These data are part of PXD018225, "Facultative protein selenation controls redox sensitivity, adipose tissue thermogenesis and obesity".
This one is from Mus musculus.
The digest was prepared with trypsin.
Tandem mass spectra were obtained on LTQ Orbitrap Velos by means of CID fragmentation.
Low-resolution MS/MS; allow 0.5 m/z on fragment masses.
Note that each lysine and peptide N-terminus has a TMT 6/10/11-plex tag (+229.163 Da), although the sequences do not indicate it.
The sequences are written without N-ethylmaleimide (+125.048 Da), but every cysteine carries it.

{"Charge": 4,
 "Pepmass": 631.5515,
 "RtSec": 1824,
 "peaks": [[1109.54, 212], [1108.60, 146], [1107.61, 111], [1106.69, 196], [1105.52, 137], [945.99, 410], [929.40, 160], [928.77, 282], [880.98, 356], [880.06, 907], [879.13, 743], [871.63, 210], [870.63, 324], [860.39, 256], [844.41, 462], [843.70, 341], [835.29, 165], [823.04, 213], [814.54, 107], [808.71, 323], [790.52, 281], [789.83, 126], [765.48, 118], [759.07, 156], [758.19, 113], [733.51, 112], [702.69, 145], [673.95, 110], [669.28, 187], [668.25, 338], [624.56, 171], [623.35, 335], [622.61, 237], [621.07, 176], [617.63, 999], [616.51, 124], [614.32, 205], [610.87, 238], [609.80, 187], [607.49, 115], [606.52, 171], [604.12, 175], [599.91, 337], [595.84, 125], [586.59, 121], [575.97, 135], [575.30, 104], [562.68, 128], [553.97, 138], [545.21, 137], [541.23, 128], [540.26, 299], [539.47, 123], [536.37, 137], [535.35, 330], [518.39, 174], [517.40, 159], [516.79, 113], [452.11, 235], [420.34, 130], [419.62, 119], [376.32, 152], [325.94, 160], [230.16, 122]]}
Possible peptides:
1. GFTVMNENERYDAVQHCR (90%)
Molecular formula: C104[13C]4H164N31[15N]O34S2
Precursor error: +5.4 ppm
Backbone bonds with an ion: 8 of 17
Organism: Mus musculus
Observed mass: 2522.177 Da
Order not fixed by the main ion series: G1-T3, V4-M5, N8-D12, H16-R18
Annotation:
b9-H2O(2+)	617.63
y13(2+)	880.06
b13(2+)	879.13
b12(2+)	843.70
y4	668.25
b3	535.35
y3	540.26
b14(2+)	928.77
y12(2+)	823.04
y4 M+1	669.28
b3 M+1	536.37
b8-NH3	1105.52
y3 M+1	541.23
b5	765.48
y11(2+)	758.19